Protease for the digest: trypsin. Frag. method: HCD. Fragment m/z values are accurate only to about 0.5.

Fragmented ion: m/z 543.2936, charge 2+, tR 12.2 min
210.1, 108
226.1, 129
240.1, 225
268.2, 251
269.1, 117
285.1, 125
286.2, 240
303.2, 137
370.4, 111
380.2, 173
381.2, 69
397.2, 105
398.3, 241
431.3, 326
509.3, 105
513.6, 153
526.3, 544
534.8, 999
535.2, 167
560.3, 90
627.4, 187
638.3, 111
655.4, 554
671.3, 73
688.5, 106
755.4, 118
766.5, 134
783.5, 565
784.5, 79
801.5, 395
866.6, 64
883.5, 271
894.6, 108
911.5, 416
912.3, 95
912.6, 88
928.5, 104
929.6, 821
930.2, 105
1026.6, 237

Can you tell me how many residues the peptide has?
Its length is 8 residues.

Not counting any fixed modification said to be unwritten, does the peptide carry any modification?
No, none to report.

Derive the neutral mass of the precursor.
Evaluating 2 × (m/z − 1.00728) gives 1084.573 Da.

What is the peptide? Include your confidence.
RQLQEQQR, 99%

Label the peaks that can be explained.
b2-17 = 268.2; y2-17 = 286.2; y2 = 303.2; a3 = 370.4; b3-18 = 380.2; b3 = 398.3; y3 = 431.3; b4-17 = 509.3; b4 = 526.3; precursor-18^2 = 534.8; y4 = 560.3; a5 = 627.4; b5-17 = 638.3; b5 = 655.4; y5-17 = 671.3; y5 = 688.5; a6 = 755.4; b6-17 = 766.5; b6 = 783.5; y6 = 801.5; a7 = 883.5; b7-17 = 894.6; b7 = 911.5; b7 iso1 = 912.3; y7 = 929.6

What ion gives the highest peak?
That's precursor-18^2 at m/z 534.8, in other words the whole peptide after loss of water.

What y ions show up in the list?
y2, y3, y4, y5, y6 and y7.